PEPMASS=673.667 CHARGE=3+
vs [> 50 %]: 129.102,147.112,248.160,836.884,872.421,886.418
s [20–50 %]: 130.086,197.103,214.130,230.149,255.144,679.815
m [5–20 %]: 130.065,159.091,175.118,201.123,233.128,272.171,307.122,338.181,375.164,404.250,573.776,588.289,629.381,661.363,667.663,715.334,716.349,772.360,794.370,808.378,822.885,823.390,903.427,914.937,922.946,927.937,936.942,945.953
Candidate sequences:
1. GRPYNPSMSRPDAWGVTK [0.99]
Chemical formula: C88H135N27O26S | Monoisotopic mass: 2017.9792 Da | Share of listed intensity explained: 70% | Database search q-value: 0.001 | Protein match: Betaine--homocysteine S-methyltransferase 1 (Bhmt, O35490) | Position in protein: 360-377 | Measured neutral mass: 2017.979 Da
Matched peaks:
ion	m/z
y1	147.11
y2	248.16
y4	404.25
y6	661.36
y13²⁺	716.35
b2	214.13
b5	588.29
b10²⁺	573.78
b12²⁺	679.82
b13²⁺	715.33
b14²⁺	808.38
b15²⁺	836.88
b16²⁺	886.42
b17²⁺	936.94
y1-H2O	129.10
y1-NH3	130.09
y2-H2O	230.15
b2-NH3	197.10
b17-H2O²⁺	927.94
precursor-H2O³⁺	667.66
VT internal	201.12
PYN internal	375.16
imm. W	159.09

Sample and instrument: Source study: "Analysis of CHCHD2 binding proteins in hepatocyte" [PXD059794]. The analysed material came from Mus musculus. Sample details: material: primary hepatocytes; genotype: overexpression of human CHCHD2 (adenovirus); extract: co-immunoprecipitation eluate. Digestion enzyme: trypsin. The data come from Q Exactive HF.